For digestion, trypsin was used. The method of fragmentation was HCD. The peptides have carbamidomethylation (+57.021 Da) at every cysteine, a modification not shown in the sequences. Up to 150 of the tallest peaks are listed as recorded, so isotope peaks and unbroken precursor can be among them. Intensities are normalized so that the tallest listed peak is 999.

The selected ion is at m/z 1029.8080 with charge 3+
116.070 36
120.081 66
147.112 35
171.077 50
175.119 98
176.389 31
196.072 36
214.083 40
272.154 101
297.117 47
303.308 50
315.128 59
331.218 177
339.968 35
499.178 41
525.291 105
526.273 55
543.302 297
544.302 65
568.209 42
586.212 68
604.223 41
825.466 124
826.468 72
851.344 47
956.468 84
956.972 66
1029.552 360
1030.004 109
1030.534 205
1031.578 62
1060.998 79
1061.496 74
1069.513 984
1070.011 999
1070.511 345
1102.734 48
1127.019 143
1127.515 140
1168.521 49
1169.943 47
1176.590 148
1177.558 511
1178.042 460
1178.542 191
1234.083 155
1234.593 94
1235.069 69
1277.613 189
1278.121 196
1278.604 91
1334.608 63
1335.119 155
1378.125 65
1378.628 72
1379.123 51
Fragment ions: 120.081 (imm(F)), 175.119 (y1), 214.083 (b3-H2O), 272.154 (y4++), 315.128 (b4-H2O), 331.218 (y2), 525.291 (y4-H2O), 526.273 (y4-NH3), 543.302 (y4), 544.302 (y4 isotope), 604.223 (b7-NH3), 956.468 (y16++), 956.972 (y16++ isotope), 1031.578 (y8), 1060.998 (y18-NH3++), 1061.496 (y18-NH3++ isotope), 1069.513 (y18++), 1070.011 (y18++ isotope), 1070.511 (y18++ 2nd isotope), 1127.019 (y19++), 1127.515 (y19++ isotope), 1168.521 (y20-H2O++), 1177.558 (y20++), 1234.083 (y21++), 1234.593 (y21++ isotope), 1277.613 (y22++), 1278.121 (y22++ isotope), 1334.608 (y23++), 1335.119 (y23++ isotope), 1378.125 (y24++), 1378.628 (y24++ isotope), 1379.123 (y24++ 2nd isotope)
Sequences that fit:
1. GSSTSNSITDPESSYLNSNDLLFDPDRR [good]
Modifications: none | Molecular formula: C128H199N37O52 | Monoisotopic mass: 3086.4065 Da | Matched intensity: 70% | Precursor neutral mass: 3086.402 Da